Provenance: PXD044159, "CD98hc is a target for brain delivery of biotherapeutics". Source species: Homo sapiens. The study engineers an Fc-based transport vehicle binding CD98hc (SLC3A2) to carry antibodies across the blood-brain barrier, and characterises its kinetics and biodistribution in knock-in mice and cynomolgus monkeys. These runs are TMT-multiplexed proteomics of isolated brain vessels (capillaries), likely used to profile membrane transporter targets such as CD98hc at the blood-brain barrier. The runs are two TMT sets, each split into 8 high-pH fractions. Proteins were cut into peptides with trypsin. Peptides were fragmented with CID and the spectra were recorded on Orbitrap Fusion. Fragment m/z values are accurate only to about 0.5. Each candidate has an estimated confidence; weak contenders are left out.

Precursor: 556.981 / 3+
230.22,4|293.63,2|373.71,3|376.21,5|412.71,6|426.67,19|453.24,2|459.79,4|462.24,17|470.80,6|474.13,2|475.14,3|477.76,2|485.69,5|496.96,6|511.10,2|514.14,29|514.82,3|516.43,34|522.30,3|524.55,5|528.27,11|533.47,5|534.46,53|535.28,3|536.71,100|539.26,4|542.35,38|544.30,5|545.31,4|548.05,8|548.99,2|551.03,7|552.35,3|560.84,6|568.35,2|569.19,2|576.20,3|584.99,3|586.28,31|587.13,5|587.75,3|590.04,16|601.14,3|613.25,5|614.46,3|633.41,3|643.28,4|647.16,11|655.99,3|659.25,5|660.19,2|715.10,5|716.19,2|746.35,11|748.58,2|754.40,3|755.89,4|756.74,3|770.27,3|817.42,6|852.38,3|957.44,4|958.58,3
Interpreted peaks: y(1) +K(tmt) = 376.21 | y(3) +PI = 586.28 | y(4) +C(cam) = 746.35 | y(5) +A = 817.42 | y(6)++ +H = 477.76 | b(6) = 852.38 | b(6)++ = 426.67 | b(7)++ +A = 462.24 | b(8)++ +C(cam) = 542.35 | b(10)++ +PI = 647.16 | y(3)-H2O = 568.35 | y(3) isotope = 587.13
Matches:
#1 (tmt)-MVTPGHAC(cam)PIK(tmt): 0.99
Mods: a TMT 6/10/11-plex tag on the N-terminus, carbamidomethylation on C8 and a TMT 6/10/11-plex tag on K11 | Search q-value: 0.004 | Organism: Homo sapiens | Peptide ends: one end was not made by the enzyme | Order not shown by the fragments: M1-G5, P9-I10